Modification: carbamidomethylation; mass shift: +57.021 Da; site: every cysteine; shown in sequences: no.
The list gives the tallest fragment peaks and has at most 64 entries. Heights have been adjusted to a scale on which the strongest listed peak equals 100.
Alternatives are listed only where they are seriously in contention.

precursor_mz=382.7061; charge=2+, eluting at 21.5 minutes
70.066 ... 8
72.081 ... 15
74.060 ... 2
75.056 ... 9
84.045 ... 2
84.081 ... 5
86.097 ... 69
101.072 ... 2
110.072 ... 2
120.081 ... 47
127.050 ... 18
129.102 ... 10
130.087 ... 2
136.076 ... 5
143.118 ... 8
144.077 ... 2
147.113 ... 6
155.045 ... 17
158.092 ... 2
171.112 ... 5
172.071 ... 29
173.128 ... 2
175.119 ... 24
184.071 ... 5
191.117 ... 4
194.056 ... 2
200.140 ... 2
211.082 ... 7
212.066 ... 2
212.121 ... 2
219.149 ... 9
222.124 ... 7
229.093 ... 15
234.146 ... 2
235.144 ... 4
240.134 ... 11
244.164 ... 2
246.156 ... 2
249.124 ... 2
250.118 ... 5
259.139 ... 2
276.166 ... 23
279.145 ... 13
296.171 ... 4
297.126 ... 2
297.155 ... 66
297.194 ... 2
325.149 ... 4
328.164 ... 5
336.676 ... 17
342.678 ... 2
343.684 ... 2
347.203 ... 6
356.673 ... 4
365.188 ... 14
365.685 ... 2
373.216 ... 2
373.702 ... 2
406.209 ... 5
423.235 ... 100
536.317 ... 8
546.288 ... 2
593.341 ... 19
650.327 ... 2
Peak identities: 175.119 = y1 +R; 276.166 = y2 +T; 423.235 = y3 +F; 536.317 = y4 +L; 593.341 = y5 +G; 172.071 = b2 +GN; 229.093 = b3 +G; 158.092 = y1-17; 259.139 = y2-17; 406.209 = y3-17; 155.045 = b2-17; 211.082 = b3-18; 212.066 = b3-17; 325.149 = b4-17; 144.077 = a2; 373.702 = prec-18(2+); 143.118 = GL-28 internal; 171.112 = GL internal; 249.124 = FT internal; 74.060 = T immonium; 86.097 = L/I immonium; 120.081 = F immonium
Possible identities:
#1 GNGLFTR (confidence 0.99)
Precursor mass error: -0.1 ppm
Matched intensity: 58%
Backbone bonds with an ion: 5 of 6
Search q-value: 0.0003
From protein: Serpin domain-containing protein (PSYICH_LOCUS9422, A0A9P0D215)
Position in protein: 73-79
Observed mass: 763.398 Da

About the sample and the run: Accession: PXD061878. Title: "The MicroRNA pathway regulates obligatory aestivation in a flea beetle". Organism: Psylliodes chrysocephalus. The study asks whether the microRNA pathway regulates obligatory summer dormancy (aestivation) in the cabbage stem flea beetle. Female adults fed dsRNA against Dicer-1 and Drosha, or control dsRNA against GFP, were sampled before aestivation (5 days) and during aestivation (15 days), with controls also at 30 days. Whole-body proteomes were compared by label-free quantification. Sample details: material: whole body, adult females (pool of 4). The digestion used trypsin. These are HCD spectra acquired on Q Exactive.